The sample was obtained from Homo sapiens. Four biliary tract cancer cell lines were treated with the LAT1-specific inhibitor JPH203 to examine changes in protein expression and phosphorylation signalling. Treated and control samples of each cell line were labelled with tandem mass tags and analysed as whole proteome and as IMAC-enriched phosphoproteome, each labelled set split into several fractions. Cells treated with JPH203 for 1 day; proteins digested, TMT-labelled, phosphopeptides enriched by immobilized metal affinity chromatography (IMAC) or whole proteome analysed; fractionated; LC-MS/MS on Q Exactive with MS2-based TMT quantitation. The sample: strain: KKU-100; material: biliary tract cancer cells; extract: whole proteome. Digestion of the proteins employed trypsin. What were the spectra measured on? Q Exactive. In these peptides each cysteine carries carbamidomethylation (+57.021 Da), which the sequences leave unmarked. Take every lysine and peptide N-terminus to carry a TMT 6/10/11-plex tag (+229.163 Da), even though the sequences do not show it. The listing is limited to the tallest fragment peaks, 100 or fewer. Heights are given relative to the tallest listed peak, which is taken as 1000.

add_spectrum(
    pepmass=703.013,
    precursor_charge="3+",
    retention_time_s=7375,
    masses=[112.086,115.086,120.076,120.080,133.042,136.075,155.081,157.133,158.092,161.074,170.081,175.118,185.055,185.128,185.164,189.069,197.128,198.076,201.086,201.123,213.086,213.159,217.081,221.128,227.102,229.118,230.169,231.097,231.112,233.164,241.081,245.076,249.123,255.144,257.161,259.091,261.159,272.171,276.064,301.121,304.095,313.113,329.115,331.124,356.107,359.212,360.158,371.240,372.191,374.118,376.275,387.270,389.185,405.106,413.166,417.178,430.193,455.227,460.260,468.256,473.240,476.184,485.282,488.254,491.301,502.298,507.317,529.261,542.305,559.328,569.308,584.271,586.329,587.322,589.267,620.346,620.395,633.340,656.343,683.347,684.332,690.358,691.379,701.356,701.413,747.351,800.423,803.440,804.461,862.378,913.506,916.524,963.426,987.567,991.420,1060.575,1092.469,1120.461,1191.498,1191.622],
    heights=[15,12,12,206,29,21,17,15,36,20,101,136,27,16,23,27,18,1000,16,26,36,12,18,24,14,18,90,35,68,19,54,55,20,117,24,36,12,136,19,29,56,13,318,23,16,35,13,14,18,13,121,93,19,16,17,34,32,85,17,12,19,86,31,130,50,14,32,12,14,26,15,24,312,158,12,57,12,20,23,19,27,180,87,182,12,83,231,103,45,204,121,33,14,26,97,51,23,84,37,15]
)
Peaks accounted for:
b5	862.378
y6	690.358
b3	587.322
y1	175.118
b2	488.254
y7	803.440
b6	991.420
y3	387.270
intact tag	230.169
b7	1120.461
b4	747.351
internal GMD	304.095
b8	1191.498
y1-NH3	158.092
b1	359.212
internal LGMD	417.178
y8	916.524
y9-H2O 2+	485.282
immonium C(cam)	133.042
a3	559.328
y9	987.567
y2-NH3	257.161
a7	1092.469
y5	633.340
a2	460.260
internal CDE	405.106
internal DEE-H2O	356.107
b3-H2O	569.308
immonium R-NH3	112.086
y4	502.298
a6	963.426
internal MDL	360.158
internal DEE	374.118
Sequence: EEVCDEEALLGMDLVR
Assignment confidence: almost certain
Theoretical neutral mass: 2106.0176 Da
Explained intensity: 30%
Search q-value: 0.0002
From protein: Secernin-3 (SCRN3, Q0VDG4)
Residues: 99-114
Organism: Homo sapiens